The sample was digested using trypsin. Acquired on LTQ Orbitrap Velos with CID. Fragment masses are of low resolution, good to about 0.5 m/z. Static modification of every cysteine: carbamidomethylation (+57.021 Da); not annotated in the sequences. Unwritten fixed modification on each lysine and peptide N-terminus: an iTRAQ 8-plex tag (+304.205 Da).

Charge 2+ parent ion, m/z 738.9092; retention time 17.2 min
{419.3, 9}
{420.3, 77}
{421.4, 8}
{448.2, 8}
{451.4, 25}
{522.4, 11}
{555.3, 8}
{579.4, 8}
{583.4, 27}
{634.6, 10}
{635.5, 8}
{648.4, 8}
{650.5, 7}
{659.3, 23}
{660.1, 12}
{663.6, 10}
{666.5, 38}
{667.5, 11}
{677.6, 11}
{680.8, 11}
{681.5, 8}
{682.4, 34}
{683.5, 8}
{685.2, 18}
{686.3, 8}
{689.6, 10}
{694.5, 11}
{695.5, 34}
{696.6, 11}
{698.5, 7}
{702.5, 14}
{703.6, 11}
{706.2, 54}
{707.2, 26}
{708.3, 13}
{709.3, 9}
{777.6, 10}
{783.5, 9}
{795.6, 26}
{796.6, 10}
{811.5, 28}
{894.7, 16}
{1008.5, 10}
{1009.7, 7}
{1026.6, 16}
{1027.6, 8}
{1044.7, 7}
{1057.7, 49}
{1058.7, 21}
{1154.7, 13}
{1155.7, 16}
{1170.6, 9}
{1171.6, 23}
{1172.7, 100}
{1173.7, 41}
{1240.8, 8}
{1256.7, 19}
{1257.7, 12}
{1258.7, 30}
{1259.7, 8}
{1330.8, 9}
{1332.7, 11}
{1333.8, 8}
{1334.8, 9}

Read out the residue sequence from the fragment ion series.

From precursor m/z 738.9092 and charge 2+, the neutral mass comes to 1475.804 Da.

y ions in order from the C-terminus, measured from water plus a proton (19.018):
y1 451.4: +432.4 = K(+304.21)
y2 579.4: +128.0 = Q
y3 666.5: +87.1 = S
y4 795.6: +129.1 = E
y5 894.7: +99.1 = V
y6 1057.7: +163.0 = Y
From the end of the y ladder to the whole peptide (MH+): 419.1 = D with the terminal +304.21

b-ion series, N-terminus onward, starting at 1.007 (a proton):
b1 420.3: +419.3 = D with the terminal +304.21
b2 583.4: +163.1 = Y
b3 682.4: +99.0 = V
b4 811.5: +129.1 = E
b6 1026.6: +215.1 = a gap that may be N + T, or Q + S (this step gives no order)
MH+ less water exceeds the last b ion by 432.2, corresponding to K(+304.21)

The spectrum matches DYVESQK, whose calculated mass is 1475.808 Da.

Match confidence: 99%
Ion assignments:
mz,ion
451.4,y1
579.4,y2
666.5,y3
795.6,y4
894.7,y5
448.2,y5++
1057.7,y6
420.3,b1
583.4,b2
682.4,b3
811.5,b4
1026.6,b6
1008.5,b6-H2O
555.3,a2
783.5,a4
421.4,b1 isotope
667.5,y3 isotope
683.5,b3 isotope
796.6,y4 isotope
1027.6,b6 isotope
1058.7,y6 isotope